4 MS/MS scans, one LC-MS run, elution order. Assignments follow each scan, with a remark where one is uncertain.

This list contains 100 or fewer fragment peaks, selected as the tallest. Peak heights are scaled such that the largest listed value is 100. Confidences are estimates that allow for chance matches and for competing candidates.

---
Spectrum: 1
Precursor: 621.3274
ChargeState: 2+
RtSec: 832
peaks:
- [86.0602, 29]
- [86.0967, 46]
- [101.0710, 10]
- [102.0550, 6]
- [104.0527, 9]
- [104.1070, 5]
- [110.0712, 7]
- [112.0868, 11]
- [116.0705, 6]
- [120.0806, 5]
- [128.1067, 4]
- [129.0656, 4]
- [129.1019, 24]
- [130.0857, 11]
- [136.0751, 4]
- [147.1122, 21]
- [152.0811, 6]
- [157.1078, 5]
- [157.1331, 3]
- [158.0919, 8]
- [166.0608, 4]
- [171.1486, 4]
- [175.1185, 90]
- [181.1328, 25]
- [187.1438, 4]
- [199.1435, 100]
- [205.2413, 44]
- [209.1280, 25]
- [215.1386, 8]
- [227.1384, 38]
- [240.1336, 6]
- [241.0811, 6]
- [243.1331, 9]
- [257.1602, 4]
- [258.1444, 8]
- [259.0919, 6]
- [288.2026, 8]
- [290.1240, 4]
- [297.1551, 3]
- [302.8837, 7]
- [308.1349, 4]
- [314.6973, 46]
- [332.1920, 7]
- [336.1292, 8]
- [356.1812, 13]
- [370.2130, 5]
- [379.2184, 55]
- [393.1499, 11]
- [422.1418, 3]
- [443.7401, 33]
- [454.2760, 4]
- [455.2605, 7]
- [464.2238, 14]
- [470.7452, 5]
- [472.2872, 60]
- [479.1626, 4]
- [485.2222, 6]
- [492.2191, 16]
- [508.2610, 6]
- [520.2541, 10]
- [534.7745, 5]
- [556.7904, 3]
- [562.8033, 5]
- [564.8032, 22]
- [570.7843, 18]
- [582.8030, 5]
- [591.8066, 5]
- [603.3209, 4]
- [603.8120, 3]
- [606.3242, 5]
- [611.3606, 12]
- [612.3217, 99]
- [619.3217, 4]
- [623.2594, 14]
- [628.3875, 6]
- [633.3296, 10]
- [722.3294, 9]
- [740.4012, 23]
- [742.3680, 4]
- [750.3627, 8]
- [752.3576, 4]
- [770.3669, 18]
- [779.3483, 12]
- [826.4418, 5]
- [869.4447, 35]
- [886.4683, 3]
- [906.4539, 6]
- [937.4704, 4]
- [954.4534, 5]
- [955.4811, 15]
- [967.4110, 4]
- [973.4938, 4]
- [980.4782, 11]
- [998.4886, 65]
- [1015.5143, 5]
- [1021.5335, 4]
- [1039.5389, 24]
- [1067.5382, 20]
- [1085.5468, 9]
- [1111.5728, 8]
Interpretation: (ac)-ALEEERPSLR
Probability: 0.85
Measured neutral mass: 1240.640 Da
Peak identities:
mz,ion
86.06,a1+
86.10,L/I immonium
102.06,E immonium
112.09,R-NH3 immonium
157.11,y1-H2O+
158.09,y1-NH3+
175.12,y1+
199.14,a2+
209.13,b2-H2O+
215.14,int(LE-CO)
227.14,b2+
241.08,int(EE-H2O)
243.13,int(LE)
259.09,int(EE)
288.20,y2+
314.70,y5++
356.18,b3+
370.21,y6-H2O++
379.22,y6++
443.74,y7++
454.28,y4-H2O+
455.26,y4-NH3+
472.29,y4+
485.22,b4+
508.26,y8++
564.80,y9++
611.36,y5-NH3+
612.32,precursor-H2O++
628.39,y5+
740.40,y6-NH3+
742.37,a6+
752.36,b6-H2O+
770.37,b6+
869.44,y7-NH3+
886.47,y7+
954.45,b8+
998.49,y8-NH3+
1015.51,y8+
1039.54,a9+
1067.54,b9+
1111.57,y9-NH3+

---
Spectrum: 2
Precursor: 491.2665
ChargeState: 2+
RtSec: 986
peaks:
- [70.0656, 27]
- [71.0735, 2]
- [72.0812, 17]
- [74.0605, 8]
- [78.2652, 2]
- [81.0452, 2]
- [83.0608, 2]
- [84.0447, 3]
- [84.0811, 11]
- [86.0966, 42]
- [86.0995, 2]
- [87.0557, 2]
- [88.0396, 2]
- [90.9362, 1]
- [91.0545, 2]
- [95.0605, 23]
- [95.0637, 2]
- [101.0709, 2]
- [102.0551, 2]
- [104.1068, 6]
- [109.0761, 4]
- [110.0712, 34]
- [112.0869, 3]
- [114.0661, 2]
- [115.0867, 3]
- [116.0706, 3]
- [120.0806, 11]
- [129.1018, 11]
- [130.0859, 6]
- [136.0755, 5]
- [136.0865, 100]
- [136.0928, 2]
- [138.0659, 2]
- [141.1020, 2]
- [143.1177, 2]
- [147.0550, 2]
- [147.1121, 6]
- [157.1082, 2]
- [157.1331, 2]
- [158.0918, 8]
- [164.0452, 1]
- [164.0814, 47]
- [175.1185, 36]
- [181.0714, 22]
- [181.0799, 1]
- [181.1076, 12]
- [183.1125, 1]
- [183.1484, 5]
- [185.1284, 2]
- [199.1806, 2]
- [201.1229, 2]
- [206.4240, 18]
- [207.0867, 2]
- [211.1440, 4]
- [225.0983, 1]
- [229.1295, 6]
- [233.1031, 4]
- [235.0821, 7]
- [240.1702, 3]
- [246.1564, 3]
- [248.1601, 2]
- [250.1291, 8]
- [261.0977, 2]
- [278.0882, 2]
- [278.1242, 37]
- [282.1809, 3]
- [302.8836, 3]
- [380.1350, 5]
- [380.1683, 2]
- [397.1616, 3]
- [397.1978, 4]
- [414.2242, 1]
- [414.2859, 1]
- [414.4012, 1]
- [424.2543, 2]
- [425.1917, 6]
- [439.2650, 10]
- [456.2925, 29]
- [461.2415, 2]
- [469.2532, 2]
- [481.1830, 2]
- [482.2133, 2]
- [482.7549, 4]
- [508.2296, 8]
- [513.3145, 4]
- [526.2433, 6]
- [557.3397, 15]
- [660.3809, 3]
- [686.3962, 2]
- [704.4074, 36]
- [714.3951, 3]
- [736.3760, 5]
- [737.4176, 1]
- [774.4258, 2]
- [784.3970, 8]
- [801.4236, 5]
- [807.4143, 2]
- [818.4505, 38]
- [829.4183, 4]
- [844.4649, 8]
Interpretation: (+26)-HNFTPLAR
Probability: 0.80
Measured neutral mass: 980.518 Da
Peak identities:
mz,ion
70.07,P immonium
74.06,T immonium
86.10,L/I immonium
87.06,N immonium
110.07,H immonium
112.09,R-NH3 immonium
120.08,F immonium
136.09,a1+
157.11,y1-H2O+
157.13,int(LA-CO)
158.09,y1-NH3+
164.08,b1+
175.12,y1+
183.15,int(PL-CO)
185.13,int(LA)
211.14,int(PL)
229.13,y2-NH3+
246.16,y2+
250.13,a2+
261.10,b2-NH3+
278.12,b2+
282.18,int(PLA)
397.20,a3+
425.19,b3+
439.27,y4-NH3+
456.29,y4+
482.75,precursor-NH3++
508.23,b4-H2O+
526.24,b4+
557.34,y5+
686.40,y6-H2O+
704.41,y6+
736.38,b6+
801.42,y7-NH3+
807.41,b7+
818.45,y7+

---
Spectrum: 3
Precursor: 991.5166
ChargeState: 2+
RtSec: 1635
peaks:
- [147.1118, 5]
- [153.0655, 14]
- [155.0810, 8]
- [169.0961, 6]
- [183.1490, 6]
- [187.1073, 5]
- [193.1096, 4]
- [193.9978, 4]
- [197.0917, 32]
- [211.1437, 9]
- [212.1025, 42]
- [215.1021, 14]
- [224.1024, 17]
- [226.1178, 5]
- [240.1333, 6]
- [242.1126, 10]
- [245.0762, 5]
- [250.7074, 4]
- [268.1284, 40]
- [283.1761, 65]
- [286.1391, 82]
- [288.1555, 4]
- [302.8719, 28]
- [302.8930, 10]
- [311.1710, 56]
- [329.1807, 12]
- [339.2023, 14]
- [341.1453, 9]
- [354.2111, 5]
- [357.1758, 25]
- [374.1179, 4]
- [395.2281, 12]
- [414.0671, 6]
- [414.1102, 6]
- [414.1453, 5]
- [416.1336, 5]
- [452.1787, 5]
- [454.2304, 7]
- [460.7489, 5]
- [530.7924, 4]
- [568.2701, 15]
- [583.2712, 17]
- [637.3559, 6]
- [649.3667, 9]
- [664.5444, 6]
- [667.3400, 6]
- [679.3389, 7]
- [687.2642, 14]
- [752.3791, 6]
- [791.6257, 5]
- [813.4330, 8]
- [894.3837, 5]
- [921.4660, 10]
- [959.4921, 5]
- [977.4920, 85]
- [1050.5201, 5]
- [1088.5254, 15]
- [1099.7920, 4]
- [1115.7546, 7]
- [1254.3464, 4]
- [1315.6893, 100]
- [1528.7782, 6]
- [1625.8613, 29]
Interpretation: (+26)-TSAAPGGVPLQPQDLEFTK
Probability: 0.90
Measured neutral mass: 1981.019 Da
Peak identities:
mz,ion
147.11,y1+
155.08,int(PG)
169.10,int(AP)
183.15,int(PL-CO)
187.11,a2+
197.09,b2-H2O+
211.14,int(PL)
212.10,int(PGG)
215.10,b2+
226.12,int(QP)
240.13,int(AAP)
268.13,b3-H2O+
286.14,b3+
311.17,int(PGGV)
329.18,a4+
339.20,int(PLQ)
341.15,int(PQD)
357.18,b4+
395.23,y3+
454.23,b5+
568.27,b7+
583.27,int(PQDLE)
637.36,y5+
667.34,b8+
679.34,int(PLQPQD)
752.38,y6+
813.43,y15++
959.49,y8-H2O+
977.49,y8+
1088.53,y9-NH3+
1315.69,y11+
1528.78,y14+
1625.86,y15+

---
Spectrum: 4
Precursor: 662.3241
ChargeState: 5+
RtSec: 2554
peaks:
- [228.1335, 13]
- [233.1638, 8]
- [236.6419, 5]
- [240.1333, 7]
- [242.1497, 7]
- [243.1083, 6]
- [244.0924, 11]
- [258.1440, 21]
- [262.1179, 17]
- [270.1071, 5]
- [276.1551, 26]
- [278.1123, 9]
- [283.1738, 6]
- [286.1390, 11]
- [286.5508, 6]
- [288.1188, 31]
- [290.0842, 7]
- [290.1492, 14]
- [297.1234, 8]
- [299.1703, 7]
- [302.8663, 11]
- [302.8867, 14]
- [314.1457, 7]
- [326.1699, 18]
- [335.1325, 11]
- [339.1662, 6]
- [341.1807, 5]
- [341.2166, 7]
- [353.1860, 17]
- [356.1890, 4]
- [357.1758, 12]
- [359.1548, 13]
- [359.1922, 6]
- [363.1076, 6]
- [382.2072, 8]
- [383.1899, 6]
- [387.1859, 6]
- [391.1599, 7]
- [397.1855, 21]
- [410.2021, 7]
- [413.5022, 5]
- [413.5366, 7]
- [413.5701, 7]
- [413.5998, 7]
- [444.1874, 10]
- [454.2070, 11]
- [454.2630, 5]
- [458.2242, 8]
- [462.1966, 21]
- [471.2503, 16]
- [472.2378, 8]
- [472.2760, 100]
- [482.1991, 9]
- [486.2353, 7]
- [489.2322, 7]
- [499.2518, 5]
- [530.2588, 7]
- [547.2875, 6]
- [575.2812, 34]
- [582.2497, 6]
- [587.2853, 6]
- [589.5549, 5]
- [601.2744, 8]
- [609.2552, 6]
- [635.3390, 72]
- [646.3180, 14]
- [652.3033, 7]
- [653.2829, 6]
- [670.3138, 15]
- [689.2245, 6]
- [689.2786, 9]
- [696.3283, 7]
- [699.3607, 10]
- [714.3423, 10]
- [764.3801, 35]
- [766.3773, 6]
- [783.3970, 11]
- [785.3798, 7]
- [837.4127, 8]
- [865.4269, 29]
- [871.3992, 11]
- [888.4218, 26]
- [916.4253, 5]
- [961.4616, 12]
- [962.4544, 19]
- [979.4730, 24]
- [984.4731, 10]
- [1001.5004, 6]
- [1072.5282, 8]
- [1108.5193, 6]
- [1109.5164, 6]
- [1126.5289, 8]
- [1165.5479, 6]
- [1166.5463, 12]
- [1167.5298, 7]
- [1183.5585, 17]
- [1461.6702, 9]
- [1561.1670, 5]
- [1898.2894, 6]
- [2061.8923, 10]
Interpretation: AFAGDIANQLATDAVQIFGGYGFNTEYPVEK selected as M+1
Probability: 0.98
Measured neutral mass: 3306.584 Da (M+1 peak)
Peak identities:
mz,ion
228.13,int(VQ)
236.64,y4++
242.15,int(QL)
243.11,int(NQ)
244.09,int(AGD)
258.14,y2-H2O+
262.12,int(FN)
270.11,int(ATD-H2O)
276.16,y2+
278.11,int(GGY)
286.14,int(GDI)
288.12,int(ATD)
290.15,b3+
299.17,int(IAN)
314.15,int(ANQ)
326.17,int(PVE)
335.13,int(GGYG)
341.22,int(VQI)
356.19,int(NQL)
357.18,int(AGDI)
359.15,int(ATDA)
387.19,int(TDAV)
391.16,int(FAGD)
444.19,b5-H2O+
454.26,y4-H2O+
462.20,b5+
472.28,y4+
482.20,int(YGFN)
489.23,int(EYPV)
547.29,a6+
575.28,b6+
635.34,y5+
646.32,b7+
764.38,y6+
865.43,y7+
871.40,b9-NH3+
888.42,b9+
916.43,y16-NH3++
961.46,y8-H2O+
979.47,y8+
984.47,b10-NH3+
1001.50,b10+
1108.52,y9-H2O+
1109.52,y9-NH3+
1126.53,y9+
1165.55,y10-H2O+
1166.55,y10-H2O+ 13C
1183.56,y10+

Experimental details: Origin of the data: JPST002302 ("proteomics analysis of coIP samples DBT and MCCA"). The sample comes from Mus musculus. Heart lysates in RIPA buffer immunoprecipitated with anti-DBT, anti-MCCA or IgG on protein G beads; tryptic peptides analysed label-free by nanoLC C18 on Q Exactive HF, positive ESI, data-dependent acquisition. Sample details: genotype: wild type; treatment: IgG control pull-down. Proteolysis was carried out with trypsin. Fragmented by HCD.